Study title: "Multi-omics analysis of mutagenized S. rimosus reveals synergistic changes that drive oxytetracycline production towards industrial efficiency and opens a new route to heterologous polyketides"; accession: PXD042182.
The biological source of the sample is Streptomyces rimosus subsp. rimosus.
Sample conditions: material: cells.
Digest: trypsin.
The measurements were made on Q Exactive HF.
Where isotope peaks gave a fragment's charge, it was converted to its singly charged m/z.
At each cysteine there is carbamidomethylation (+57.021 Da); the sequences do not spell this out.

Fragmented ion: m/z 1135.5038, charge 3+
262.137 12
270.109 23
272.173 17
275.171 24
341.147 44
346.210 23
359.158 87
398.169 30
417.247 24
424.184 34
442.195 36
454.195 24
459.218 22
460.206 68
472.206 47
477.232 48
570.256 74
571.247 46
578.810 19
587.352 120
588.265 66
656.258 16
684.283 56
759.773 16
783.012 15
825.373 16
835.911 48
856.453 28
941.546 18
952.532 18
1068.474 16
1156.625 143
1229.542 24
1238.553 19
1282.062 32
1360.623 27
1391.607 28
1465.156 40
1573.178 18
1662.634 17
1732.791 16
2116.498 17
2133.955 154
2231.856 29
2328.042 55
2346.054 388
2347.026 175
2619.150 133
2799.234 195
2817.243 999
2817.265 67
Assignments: 275.171: y3, 346.210: y4, 417.247: y5, 587.352: y7, 856.453: y10, 1156.625: y13, 578.810: y13^2+, 2133.955: y23, 2346.054: y25, 2619.150: y28, 1360.623: y29^2+, 2817.243: y30, 359.158: b4, 460.206: b5, 588.265: b6, 2328.042: y25-H2O, 1229.542: y26-NH3^2+, 2799.234: y30-H2O, 341.147: b4-H2O, 442.195: b5-H2O, 570.256: b6-H2O, 571.247: b6-NH3, 825.373: b9-H2O, 2231.856: b23-NH3, 270.109: internal PDG, 472.206: internal PTGSE
Assignment: TAADTQPTGSEPDGSEQSGTESDGSRPGDAVAAAGK 90%
Calculated monoisotopic mass: 3403.4884 Da | Precursor error: +0.4 ppm | Intensity explained: 78% | Bond coverage: 13 of 35 | Protein match: Secreted protein (SRIMR7_17240, A0ABY3Z0S1) | Location: 211-246 | Species: Streptomyces rimosus | Observed mass: 3403.490 Da | Order not shown by the fragments: T1-D4, G9-E11, P12-D13, G14-D23, G24-R26, P27-D29, A30-V31, A34-K36